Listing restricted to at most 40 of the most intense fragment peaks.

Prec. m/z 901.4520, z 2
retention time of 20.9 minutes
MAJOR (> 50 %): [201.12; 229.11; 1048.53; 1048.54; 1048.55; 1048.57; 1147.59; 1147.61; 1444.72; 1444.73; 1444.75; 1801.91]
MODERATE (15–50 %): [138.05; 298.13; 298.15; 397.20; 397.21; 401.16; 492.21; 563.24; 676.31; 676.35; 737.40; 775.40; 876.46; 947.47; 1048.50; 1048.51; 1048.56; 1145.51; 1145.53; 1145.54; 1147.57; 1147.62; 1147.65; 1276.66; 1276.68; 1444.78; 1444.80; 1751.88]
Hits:
* VEEPAEVTATVLASRDD [99%]
Precursor mass error: +8.5 ppm
Cleavages seen: 11 of 16
Taxon: Homo sapiens
Precursor neutral mass: 1800.889 Da
Fragment annotation: 492.21: y4 | 563.24: y5 | 676.31: y6 | 775.40: y7 | 876.46: y8 | 947.47: y9 | 1048.53: y10 | 1147.59: y11 | 1276.66: y12 | 1444.73: y14 | 229.11: b2 | 201.12: a2 | 397.21: int(PAEV)

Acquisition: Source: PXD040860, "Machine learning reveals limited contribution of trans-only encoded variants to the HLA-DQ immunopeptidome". The sample derives from Homo sapiens. Conditions of this sample: run type: fraction series; strain: IHW09060; material: HLA-homozygous B lymphoblastoid cells; medium: RPMI with 15% fetal bovine serum and sodium pyruvate; extract: HLA-DQ-bound peptides (SPVL3 antibody affinity eluate); fraction: RP-HPLC fraction 21. Protease digestion: not performed. Source instrument: TripleTOF 5600.